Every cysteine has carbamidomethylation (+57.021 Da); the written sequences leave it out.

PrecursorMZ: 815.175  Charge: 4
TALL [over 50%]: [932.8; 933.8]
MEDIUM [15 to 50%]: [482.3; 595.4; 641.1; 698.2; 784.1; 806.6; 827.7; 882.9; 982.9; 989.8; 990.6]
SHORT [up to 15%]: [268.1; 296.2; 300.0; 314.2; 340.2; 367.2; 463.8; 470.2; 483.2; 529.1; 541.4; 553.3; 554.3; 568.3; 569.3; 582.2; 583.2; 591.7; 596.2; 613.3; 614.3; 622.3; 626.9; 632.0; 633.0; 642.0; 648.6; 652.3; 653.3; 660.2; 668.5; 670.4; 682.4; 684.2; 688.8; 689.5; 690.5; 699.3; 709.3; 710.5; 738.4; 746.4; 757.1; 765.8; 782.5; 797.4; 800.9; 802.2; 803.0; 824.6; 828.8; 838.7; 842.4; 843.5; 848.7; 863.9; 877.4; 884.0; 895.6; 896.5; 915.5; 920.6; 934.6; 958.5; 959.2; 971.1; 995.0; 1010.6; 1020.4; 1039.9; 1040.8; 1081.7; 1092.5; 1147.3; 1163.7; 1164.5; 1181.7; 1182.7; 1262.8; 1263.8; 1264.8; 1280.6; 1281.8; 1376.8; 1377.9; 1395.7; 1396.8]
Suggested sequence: EAIADLGGDPNKVNPLSPAEMVIDHSVIVEK [99%]
Mods: none
Molecular formula: C142H233N37O48S
Monoisotopic mass: 3256.6649 Da
Intensity explained: 48%
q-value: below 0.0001
Taxon: Cutibacterium granulosum
Observed mass: 3256.671 Da
Annotation:
y14++ 784.1
y15++ 827.7
y17++ 932.8
y17+++ 622.3
y18++ 989.8
y18+++ 660.2
y24+++ 863.9
y25+++ 882.9
b3+ 314.2
b6+ 613.3
b7+ 670.4
b9+ 842.4
b13+ 1280.6
b13++ 641.1
b14++ 698.2
b15++ 746.4
b16++ 803.0
y5-H2O+ 569.3
b3-H2O+ 296.2
b4-H2O+ 367.2
b5-H2O+ 482.3
b6-H2O+ 595.4
b7-H2O+ 652.3
b12-H2O+ 1163.7
b5-H2O+ 13C 483.2
b6-H2O+ 13C 596.2
b6+ 13C 614.3
b13+ 13C 1281.8

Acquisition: The sample material stems from Cutibacterium granulosum DSM 20700. Digestion: trypsin. Instrument: Orbitrap Fusion Lumos; fragmentation: CID. Low-resolution MS/MS; allow 0.5 m/z on fragment masses.